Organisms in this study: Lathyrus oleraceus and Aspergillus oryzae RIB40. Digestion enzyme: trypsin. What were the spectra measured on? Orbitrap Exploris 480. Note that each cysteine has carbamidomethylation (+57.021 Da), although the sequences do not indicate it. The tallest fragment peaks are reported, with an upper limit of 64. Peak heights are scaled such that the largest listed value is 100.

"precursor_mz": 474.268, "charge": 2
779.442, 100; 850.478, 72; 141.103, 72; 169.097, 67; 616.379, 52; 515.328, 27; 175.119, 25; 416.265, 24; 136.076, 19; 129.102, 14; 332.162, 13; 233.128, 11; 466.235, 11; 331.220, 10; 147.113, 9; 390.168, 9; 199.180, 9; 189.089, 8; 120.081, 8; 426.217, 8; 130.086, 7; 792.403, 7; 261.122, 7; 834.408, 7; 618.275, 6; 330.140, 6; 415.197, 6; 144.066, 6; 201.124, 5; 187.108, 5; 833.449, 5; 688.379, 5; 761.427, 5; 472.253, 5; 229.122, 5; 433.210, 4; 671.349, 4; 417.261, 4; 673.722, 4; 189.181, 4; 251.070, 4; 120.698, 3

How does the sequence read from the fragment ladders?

With m/z 474.268 and charge 2+, the precursor has a neutral mass of 946.521 Da.

y series, read from the C-terminus, beginning at water plus a proton (19.018):
y1 175.119: +156.101 = R
y(n) 416.265: +241.146 = possibly L/I + Q (order not shown)
y(n) 515.328: +99.063 = V
y(n) 616.379: +101.051 = T
y(n) 779.442: +163.063 = Y
y(n) 850.478: +71.036 = A
From: last y ion; to: whole peptide (MH+); difference: 97.05 = P

b series, N-terminal end first, starting from the mass of a proton (1.007):
b2 169.097: +168.090 = possibly A + P (order not shown)
b3 332.162: +163.065 = Y
b4 433.210: +101.048 = T

Combined: PAYTV[241.146]R. These steps give only the mass of each gap.

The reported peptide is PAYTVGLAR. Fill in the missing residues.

241.146 Da is GLA, whose residues add up to 241.143.
Total: 946.524 Da calculated, 946.521 Da from the precursor.

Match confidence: confident, 99%
Peak annotations: 175.119 (y1) | 416.265 (y4) | 515.328 (y5) | 616.379 (y6) | 779.442 (y7) | 850.478 (y8) | 169.097 (b2) | 332.162 (b3) | 433.210 (b4) | 761.427 (y7-H2O) | 833.449 (y8-NH3) | 415.197 (b4-H2O) | 141.103 (a2) | 201.124 (internal-TV) | 136.076 (immonium Y)